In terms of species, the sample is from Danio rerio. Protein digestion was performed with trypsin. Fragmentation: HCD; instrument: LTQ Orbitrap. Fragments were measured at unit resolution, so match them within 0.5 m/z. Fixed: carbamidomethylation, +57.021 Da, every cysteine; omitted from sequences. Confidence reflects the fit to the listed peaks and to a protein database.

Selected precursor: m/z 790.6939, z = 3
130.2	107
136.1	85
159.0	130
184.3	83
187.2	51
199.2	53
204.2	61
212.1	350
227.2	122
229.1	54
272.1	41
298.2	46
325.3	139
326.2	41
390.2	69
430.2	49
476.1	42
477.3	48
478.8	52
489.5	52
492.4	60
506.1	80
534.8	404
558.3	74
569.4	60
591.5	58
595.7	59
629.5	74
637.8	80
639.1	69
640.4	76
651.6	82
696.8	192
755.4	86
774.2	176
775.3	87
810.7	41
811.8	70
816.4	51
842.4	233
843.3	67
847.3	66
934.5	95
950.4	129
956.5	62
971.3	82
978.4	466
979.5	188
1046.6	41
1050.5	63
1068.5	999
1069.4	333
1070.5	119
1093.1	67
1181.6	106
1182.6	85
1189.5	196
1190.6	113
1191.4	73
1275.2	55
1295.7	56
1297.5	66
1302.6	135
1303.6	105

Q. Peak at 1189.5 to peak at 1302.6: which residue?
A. The interval measures 113.1 and matches leucine or isoleucine (L/I), residue mass 113.1.

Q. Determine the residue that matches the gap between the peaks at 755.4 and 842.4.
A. The distance between the peaks is 87.0, which fits the residue mass of serine (S), 87.0.

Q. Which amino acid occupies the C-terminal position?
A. Lysine, symbol K.

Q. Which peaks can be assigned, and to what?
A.
imm(Y): 136.1
imm(W): 159.0
y2+: 204.2
y4+: 390.2
b3+: 430.2
y5+: 477.3
y10++: 534.8
b4+: 558.3
y11++: 591.5
y6+: 640.4
b10++: 651.6
y13++: 696.8
y7+: 755.4
y8+: 842.4
y8+ isotope: 843.3
a7+: 950.4
y9+ or y17++: 971.3
b7+: 978.4
b7+ isotope: 979.5
y10-H2O+: 1050.5
y10+: 1068.5
y10+ isotope: 1069.4
y11+: 1181.6
y11+ isotope: 1182.6
b9+: 1189.5
b9+ isotope: 1190.6
y12+: 1295.7
b10+: 1302.6
b10+ isotope: 1303.6

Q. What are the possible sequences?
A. YEHQSFWPNLPESDYSSVGK (firm, 99%)

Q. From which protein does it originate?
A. Polyamine deacetylase HDAC10 (hdac10, F1QCV2), residues 199 to 218.

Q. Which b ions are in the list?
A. b3, b4, b7, b9 and b10.